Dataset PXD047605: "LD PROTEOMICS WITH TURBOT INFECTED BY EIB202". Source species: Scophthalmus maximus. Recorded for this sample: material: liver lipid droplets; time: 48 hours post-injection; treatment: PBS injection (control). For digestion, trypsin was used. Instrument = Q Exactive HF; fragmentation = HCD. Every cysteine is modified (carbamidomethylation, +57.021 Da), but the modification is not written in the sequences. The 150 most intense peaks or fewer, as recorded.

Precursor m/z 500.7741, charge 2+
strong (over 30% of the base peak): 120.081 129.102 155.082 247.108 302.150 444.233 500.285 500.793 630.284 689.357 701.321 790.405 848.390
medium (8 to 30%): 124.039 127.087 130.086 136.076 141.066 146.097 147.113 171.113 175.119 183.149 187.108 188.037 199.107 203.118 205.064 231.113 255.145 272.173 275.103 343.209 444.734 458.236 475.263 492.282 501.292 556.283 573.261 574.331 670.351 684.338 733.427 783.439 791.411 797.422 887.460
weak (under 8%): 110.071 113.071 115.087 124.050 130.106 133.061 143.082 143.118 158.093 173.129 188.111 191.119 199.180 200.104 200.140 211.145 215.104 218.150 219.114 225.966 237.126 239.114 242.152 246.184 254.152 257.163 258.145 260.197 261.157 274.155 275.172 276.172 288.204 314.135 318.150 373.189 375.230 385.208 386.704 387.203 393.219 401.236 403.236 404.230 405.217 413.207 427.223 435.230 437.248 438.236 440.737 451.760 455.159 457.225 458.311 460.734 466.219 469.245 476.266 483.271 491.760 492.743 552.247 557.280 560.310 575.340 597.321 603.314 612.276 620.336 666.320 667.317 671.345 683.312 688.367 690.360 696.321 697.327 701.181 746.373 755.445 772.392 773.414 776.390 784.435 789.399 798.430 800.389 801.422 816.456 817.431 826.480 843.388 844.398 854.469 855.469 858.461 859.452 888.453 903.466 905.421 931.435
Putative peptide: LPTDVATQR (confidence 0.99)
Formula: C42H73N13O15
Error: -1.3 ppm
Matched intensity: 20%
Measured neutral mass: 999.534 Da
Interpreted peaks:
mz,ion
444.233,y(8)++
790.405,y(7)+
689.357,y(6)+
458.236,y(4)-NH3+
444.734,y(8)++ isotope
887.460,y(8)+
574.331,y(5)+
791.411,y(7)+ isotope
475.263,y(4)+
175.119,y(1)+
183.149,a(2)+
211.145,b(2)+
690.360,y(6)+ isotope
314.135,int PTD
671.345,y(6)-H2O+
435.230,y(8)-H2O++
575.340,y(5)+ isotope
386.704,y(7)-H2O++
427.223,b(4)+
476.266,y(4)+ isotope
158.093,y(1)-NH3+
772.392,y(7)-H2O+
597.321,b(6)+
387.203,y(7)-H2O++ isotope